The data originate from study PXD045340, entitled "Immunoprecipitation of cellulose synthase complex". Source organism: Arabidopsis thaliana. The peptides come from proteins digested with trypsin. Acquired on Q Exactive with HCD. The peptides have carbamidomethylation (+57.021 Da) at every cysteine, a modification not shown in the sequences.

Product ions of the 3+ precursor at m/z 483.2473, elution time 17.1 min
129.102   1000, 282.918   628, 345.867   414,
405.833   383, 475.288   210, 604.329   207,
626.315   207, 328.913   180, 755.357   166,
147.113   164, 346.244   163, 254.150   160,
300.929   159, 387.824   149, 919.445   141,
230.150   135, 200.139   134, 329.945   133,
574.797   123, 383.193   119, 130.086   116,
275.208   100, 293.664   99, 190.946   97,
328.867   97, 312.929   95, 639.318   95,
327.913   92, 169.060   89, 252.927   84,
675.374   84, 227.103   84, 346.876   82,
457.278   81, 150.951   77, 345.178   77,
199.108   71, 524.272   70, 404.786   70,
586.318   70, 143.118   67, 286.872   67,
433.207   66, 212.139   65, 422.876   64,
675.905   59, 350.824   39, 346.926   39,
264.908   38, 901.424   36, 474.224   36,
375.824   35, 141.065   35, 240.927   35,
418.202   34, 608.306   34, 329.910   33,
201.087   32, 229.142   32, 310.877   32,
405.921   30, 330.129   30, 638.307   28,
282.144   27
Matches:
1. EGITKDEAEEAKK (99%)
Chemical formula: C60H102N16O25
Mass error: -0.1 ppm
Share of listed intensity explained: 45%
Neutral mass: 1446.720 Da
Residues the ladder does not order: E1-I3, D6-E7
Annotation: 129.102: y(1)-H2O; 130.086: y(1)-NH3; 147.113: y(1); 169.060: b(2)-H2O; 229.142: y(4)-H2O²⁺; 275.208: y(2); 282.144: b(3)-H2O; 293.664: y(5)-H2O²⁺; 330.129: int(EAE); 345.178: int(TKD); 346.244: y(3); 383.193: b(4)-H2O; 457.278: y(4)-H2O; 474.224: int(TKDE); 475.288: y(4); 524.272: y(9)²⁺; 574.797: y(10)²⁺; 586.318: y(5)-H2O; 604.329: y(5); 626.315: b(6)-H2O; 675.374: y(6); 755.357: b(7)-H2O; 901.424: y(8)-H2O; 919.445: y(8)